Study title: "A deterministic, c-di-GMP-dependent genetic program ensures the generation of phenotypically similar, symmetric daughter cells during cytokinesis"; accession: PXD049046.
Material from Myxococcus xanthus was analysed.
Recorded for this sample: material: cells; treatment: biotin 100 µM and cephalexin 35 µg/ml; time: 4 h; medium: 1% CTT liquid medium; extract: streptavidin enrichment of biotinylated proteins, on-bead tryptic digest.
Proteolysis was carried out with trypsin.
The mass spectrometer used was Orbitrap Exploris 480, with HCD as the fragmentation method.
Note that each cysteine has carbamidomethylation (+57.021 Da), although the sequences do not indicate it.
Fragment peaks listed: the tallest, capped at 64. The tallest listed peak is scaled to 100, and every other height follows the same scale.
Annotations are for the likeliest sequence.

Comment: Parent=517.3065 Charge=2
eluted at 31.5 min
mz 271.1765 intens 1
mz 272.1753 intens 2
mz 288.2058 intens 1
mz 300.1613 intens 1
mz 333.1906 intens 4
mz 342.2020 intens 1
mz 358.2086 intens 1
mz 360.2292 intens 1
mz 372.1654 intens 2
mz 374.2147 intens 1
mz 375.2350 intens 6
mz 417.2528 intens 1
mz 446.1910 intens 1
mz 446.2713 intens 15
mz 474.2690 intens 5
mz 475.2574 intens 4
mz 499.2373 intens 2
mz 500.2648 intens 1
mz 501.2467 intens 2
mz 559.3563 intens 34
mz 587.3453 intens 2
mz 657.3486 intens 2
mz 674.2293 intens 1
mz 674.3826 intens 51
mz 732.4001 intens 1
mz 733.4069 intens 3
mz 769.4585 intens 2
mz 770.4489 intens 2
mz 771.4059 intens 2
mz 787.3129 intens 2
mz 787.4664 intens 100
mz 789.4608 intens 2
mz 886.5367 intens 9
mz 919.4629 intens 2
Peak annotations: y2 +LR = 288.2058 | y3 +S = 375.2350 | y4 +A = 446.2713 | y5 +L = 559.3563 | y6 +D = 674.3826 | y7 +I = 787.4664 | y8 +V = 886.5367 | b3 +FVI = 360.2292 | b4 +D = 475.2574 | y2-17 = 271.1765 | y3-17 = 358.2086 | y7-18 = 769.4585 | IDL internal = 342.2020
Peptide: FVIDLASLR
How sure: very strong
Runners-up: none close
Mass error: +1.6 ppm
Share of listed intensity explained: 85%
Bond coverage: 7 of 8
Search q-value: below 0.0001
Neutral mass: 1032.598 Da
Order not fixed by the main ion series: L8-R9